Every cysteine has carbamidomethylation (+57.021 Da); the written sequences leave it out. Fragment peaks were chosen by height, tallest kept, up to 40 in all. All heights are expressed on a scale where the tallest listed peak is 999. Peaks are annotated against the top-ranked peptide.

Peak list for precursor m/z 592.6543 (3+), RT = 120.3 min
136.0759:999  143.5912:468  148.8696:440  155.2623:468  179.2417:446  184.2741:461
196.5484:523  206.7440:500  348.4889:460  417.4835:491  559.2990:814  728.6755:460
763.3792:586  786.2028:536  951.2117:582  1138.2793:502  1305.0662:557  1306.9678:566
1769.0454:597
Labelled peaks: 763.3792: y6, 559.2990: b6
Peptide call: HLPGPGVELLSCDLLR
ID confidence: 60%
Alternative assignments: another sequence or form, probability 40%

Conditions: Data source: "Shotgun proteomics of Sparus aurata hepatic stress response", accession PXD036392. Species sampled: Sparus aurata. Sample details: material: liver; trial: net handling; time: 45 days. Digest: trypsin. Analysis was carried out on Q Exactive.